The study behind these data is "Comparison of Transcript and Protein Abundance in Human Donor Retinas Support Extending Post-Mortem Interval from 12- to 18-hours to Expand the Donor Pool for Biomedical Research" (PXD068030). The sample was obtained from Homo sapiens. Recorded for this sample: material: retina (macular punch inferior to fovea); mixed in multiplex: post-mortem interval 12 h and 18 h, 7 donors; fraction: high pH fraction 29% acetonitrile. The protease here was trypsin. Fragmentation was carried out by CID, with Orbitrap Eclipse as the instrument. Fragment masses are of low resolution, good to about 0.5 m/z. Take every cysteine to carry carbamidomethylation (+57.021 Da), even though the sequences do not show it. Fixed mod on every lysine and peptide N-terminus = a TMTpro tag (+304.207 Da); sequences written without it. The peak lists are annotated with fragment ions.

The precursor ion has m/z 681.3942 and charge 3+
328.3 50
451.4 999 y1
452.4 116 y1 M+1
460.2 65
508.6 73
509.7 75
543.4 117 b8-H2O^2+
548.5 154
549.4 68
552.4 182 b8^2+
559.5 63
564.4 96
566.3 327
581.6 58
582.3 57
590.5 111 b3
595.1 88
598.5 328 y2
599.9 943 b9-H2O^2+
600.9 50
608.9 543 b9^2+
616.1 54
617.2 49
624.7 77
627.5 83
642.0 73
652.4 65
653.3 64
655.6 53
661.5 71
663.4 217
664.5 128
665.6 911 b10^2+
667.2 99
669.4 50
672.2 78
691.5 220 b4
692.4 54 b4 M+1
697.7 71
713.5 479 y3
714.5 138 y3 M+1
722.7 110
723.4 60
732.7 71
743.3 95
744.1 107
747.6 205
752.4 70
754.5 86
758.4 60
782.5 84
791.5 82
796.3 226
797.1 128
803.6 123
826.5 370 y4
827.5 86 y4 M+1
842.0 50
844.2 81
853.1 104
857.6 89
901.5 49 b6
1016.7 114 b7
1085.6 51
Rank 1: GDLTPLDSLIDFK, 0.99
Elemental formula: C81[13C]14H154N16[15N]4O28
Calculated monoisotopic mass: 2041.1593 Da
Error: +0.7 ppm
Bonds covered: 9 of 12
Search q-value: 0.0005
Source protein: Gasdermin-A (GSDMA, Q96QA5)
Residues: 19-31
Organism: Homo sapiens
Neutral mass: 2041.161 Da
Residues whose order the peaks leave open: G1-L3, P5-L6